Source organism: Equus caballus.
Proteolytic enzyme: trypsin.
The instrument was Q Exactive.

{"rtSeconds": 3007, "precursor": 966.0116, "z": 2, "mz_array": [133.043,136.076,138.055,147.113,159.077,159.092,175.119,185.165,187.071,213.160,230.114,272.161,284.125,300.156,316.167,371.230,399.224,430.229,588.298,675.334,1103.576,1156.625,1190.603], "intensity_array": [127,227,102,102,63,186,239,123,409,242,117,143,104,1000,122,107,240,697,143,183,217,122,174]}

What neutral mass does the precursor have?
With 1.00728 as the proton mass, (m/z − 1.00728) × 2 = 1930.009 Da.

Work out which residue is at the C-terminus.
The residue is lysine (K).

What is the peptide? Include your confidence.
* GEIVLTQSPAFLSGTPGEK [0.99]

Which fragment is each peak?
147.113 (y1); 159.077 (a2); 185.165 (internal IV-CO); 187.071 (b2); 213.160 (internal IV); 230.114 (internal TQ); 272.161 (a3); 284.125 (internal PGE); 300.156 (b3); 316.167 (internal PAF); 371.230 (a4); 399.224 (b4); 430.229 (y4); 588.298 (y6); 675.334 (y7); 1103.576 (y11); 1190.603 (y12)

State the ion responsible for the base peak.
Assignment for m/z 300.156: b3, i.e. the first 3 residues (GEI), charge 1+.

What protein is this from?
Ig-like domain-containing protein (F6ZK72), residues 33 to 51.

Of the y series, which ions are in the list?
y1, y4, y6, y7, y11 and y12.

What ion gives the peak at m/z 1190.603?
At m/z 1190.603: y12, corresponding to the last 12 residues (SPAFLSGTPGEK), charge 1+.